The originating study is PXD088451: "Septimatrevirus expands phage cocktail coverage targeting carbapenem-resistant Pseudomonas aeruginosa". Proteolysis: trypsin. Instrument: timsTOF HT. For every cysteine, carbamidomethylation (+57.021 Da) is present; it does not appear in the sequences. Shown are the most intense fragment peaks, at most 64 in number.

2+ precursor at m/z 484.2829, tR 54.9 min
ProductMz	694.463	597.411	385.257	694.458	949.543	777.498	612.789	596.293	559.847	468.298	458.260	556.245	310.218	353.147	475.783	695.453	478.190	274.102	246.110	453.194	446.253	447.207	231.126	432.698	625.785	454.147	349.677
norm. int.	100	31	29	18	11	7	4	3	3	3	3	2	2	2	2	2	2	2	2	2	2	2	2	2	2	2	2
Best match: DGTPIVPIR
Est. probability: 0.90
Elemental formula: C43H74N12O13
Theoretical neutral mass: 966.5498 Da
Precursor mass error: +1.5 ppm
Explained intensity: 71%
Bond coverage: 3 of 8
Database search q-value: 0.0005
Fragment matches:
| m/z | ion |
|---|---|
| 246.110 | a3 |
| 274.102 | b3 |
| 353.147 | b4-H2O |
| 385.257 | y3 |
| 597.411 | y5 |
| 694.463 | y6 |
| 777.498 | y7-H2O |